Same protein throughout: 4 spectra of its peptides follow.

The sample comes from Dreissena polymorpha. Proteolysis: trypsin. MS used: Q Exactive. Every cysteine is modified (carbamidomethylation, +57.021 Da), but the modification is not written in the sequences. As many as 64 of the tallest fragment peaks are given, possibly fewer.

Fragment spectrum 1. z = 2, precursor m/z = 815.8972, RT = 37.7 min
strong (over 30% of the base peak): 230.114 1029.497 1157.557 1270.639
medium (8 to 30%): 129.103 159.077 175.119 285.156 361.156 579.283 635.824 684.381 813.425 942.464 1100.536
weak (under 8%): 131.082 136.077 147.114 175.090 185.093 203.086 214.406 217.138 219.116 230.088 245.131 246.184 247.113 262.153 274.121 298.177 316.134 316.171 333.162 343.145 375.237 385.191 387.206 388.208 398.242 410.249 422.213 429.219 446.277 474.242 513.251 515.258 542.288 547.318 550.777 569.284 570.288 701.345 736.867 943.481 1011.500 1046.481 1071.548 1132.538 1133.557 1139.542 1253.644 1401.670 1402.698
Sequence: SAAMLGASEEHTALSR
Probability: 99%
Explained peaks: 175.119 = y1 | 262.153 = y2 | 375.237 = y3 | 446.277 = y4 | 547.318 = y5 | 684.381 = y6 | 813.425 = y7 | 942.464 = y8 | 1029.497 = y9 | 515.258 = y9(2+) | 1100.536 = y10 | 550.777 = y10(2+) | 1157.557 = y11 | 579.283 = y11(2+) | 1270.639 = y12 | 635.824 = y12(2+) | 1401.670 = y13 | 701.345 = y13(2+) | 736.867 = y14(2+) | 159.077 = b2 | 230.114 = b3 | 361.156 = b4 | 474.242 = b5 | 1011.500 = y9-18 | 1139.542 = y11-18 | 343.145 = b4-18 | 513.251 = b6-18 | 131.082 = a2 | 333.162 = a4 | 175.090 = int AM-28 | 203.086 = int AM | 217.138 = int ML-28 | 245.131 = int ML | 274.121 = int AAM | 316.171 = int AML | 387.206 = int AAML

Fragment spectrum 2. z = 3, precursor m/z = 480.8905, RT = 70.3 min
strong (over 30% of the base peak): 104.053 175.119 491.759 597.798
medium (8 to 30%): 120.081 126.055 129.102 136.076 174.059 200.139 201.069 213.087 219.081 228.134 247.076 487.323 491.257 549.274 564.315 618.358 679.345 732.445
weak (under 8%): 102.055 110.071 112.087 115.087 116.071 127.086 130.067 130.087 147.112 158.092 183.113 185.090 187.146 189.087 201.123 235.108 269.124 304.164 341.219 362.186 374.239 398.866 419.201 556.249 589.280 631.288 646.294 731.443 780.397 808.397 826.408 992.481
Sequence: MDPDFRDFLER
Probability: 99%
Explained peaks: 175.119 = y1 | 304.164 = y2 | 564.315 = y4 | 679.345 = y5 | 491.759 = y7(2+) | 549.274 = y8(2+) | 597.798 = y9(2+) | 398.866 = y9(3+) | 247.076 = b2 | 158.092 = y1-17 | 589.280 = y9-17(2+) | 219.081 = a2 | 185.090 = int DP-28 | 213.087 = int DP | 631.288 = int PDFRD | 102.055 = immonium E | 104.053 = immonium M | 112.087 = immonium R-17 | 120.081 = immonium F

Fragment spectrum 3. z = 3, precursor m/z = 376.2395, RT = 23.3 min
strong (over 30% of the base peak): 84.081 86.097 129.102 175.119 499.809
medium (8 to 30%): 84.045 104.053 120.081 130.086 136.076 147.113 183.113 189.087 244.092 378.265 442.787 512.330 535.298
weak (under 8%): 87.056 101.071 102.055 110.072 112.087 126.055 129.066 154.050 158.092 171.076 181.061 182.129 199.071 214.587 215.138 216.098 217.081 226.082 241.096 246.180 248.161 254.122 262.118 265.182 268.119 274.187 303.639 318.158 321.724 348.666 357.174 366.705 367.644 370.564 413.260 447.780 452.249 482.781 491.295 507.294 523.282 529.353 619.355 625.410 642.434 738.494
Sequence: KNELIVVRR
Probability: 99%
Explained peaks: 175.119 = y1 | 529.353 = y4 | 265.182 = y4(2+) | 642.434 = y5 | 321.724 = y5(2+) | 378.265 = y6(2+) | 442.787 = y7(2+) | 499.809 = y8(2+) | 158.092 = y1-17 | 413.260 = y3-17 | 512.330 = y4-17 | 625.410 = y5-17 | 738.494 = y6-17 | 491.295 = y8-17(2+) | 370.564 = precursor-17(3+) | 357.174 = int NEL | 84.045 = immonium E-18 | 84.081 = immonium K-17 | 86.097 = immonium L/I | 87.056 = immonium N | 102.055 = immonium E | 112.087 = immonium R-17

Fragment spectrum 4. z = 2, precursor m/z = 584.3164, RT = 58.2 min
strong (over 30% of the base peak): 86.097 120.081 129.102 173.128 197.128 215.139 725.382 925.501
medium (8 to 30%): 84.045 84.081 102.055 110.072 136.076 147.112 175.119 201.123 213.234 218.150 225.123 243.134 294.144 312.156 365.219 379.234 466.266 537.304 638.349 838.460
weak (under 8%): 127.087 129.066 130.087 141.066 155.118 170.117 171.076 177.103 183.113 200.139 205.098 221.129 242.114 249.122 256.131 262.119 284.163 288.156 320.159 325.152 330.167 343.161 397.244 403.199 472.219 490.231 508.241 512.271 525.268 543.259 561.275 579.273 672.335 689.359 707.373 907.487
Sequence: ELSLSTATFAK
Probability: 99%
Explained peaks: 147.112 = y1 | 218.150 = y2 | 365.219 = y3 | 466.266 = y4 | 537.304 = y5 | 638.349 = y6 | 725.382 = y7 | 838.460 = y8 | 925.501 = y9 | 243.134 = b2 | 330.167 = b3 | 129.102 = y1-18 | 130.087 = y1-17 | 200.139 = y2-18 | 201.123 = y2-17 | 707.373 = y7-18 | 907.487 = y9-18 | 225.123 = b2-18 | 312.156 = b3-18 | 512.271 = b5-18 | 102.055 = a1 | 215.139 = a2 | 221.129 = int TF-28 | 249.122 = int TF | 288.156 = int SLS | 320.159 = int ATF | 84.045 = immonium E-18 | 84.081 = immonium K-17 | 86.097 = immonium L/I | 120.081 = immonium F

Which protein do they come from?
Sorting nexin-2 (DPMN_100729, A0A9D4LGF3).

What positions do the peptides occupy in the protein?
KNELIVVRR (174-182), MDPDFRDFLER (253-263), ELSLSTATFAK (336-346), SAAMLGASEEHTALSR (347-362).

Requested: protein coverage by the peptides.
9% (47 of 519 residues).